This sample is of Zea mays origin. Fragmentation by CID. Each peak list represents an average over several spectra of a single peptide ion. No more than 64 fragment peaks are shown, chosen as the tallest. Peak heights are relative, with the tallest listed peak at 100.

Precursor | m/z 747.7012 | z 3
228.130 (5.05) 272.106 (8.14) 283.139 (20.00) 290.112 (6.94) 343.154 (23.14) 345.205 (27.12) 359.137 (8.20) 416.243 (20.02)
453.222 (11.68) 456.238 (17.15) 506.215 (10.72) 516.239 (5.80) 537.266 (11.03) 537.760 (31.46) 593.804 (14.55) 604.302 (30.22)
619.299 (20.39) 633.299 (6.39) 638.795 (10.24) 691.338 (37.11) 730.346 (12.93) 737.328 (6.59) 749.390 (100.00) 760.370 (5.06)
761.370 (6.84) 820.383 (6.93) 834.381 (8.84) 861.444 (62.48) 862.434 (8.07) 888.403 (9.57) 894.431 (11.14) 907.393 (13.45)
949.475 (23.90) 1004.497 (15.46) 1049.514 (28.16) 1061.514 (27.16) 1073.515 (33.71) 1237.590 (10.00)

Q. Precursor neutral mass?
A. Computed: 2240.082 Da. Method: (m/z − 1.00728) × 3.

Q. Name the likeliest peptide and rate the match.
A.
- LNDLYQSAVGMTSLGSGMAPTK (99%)

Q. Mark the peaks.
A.
mz,ion
861.44,y9
691.34,y7
604.30,y6
1049.51,y11
1061.51,b10
345.21,y3
343.15,b3
619.30,b5
416.24,y4
456.24,b4
1004.50,b9
730.35,b6-NH3
506.22,int(NDLY)
1237.59,y13
888.40,b8-NH3
834.38,b7
272.11,int(GMT-H2O)
862.43,y9 iso1
290.11,int(GMT)
228.13,b2

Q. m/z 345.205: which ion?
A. m/z 345.205 corresponds to y3, i.e. the last 3 residues (PTK), charge 1+.

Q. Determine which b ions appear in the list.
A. b2, b3, b4, b5, b7, b9 and b10.

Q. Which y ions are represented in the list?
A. y3, y4, y6, y7, y9, y11 and y13.